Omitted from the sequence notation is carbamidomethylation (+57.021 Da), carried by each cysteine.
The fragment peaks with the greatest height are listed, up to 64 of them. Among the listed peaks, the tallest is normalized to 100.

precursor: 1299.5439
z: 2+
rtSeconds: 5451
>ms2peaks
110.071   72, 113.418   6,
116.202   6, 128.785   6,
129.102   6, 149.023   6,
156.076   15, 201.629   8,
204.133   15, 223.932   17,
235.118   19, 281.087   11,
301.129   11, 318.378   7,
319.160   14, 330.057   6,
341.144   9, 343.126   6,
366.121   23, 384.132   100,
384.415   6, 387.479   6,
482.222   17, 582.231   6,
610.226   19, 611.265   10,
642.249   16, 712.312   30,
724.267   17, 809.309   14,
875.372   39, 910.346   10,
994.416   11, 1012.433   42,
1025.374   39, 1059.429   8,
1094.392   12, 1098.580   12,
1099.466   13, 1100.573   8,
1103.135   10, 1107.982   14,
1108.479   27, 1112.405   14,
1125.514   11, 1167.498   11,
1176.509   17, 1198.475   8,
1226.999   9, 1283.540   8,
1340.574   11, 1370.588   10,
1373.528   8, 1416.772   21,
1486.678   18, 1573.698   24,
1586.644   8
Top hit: MDHPENWDSPYTLHYTEYDGK
P(correct): 99%
Modifications: none
Molecular formula: C116H156N28O39S
Calculated monoisotopic mass: 2597.0805 Da
Mass error: -2.8 ppm
Protein: Geranylgeranyl diphosphate reductase, chloroplastic (CHLP, Q9CA67)
Position in protein: 173-193
Fragment matches: 110.071 = Imm-H; 129.102 = y_1-H2O; 204.133 = y_2; 235.118 = int(HP); 301.129 = int(NW); 319.160 = y_3; 341.144 = int(PEN); 366.121 = b_3-H2O; 384.132 = b_3; 482.222 = y_4; 582.231 = a_5; 610.226 = b_5; 611.265 = y_5; 642.249 = int(PENWD); 712.312 = y_6; 724.267 = b_6; 875.372 = y_7; 910.346 = b_7; 994.416 = b_16 2+; 1012.433 = y_8; 1025.374 = b_8; 1094.392 = b_9-H2O; 1099.466 = y_18-NH3 2+; 1107.982 = y_18 2+; 1108.479 = y_9-NH3; 1112.405 = b_9; 1125.514 = y_9; 1167.498 = y_19-H2O 2+; 1176.509 = y_19 2+; 1486.678 = y_12; 1573.698 = y_13; 1586.644 = b_13

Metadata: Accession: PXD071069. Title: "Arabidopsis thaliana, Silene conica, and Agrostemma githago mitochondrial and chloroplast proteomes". The sample: organism: Arabidopsis thaliana; strain: Col-0; material: purified chloroplasts from rosette leaves; time: about 9 weeks after sowing; medium: potting mix, short day (10 h light); extract: PreOmics iST lysis, S-trap tryptic digest. Digestion protease: trypsin. Instrument used: Q Exactive HF. Fragmentation used: HCD.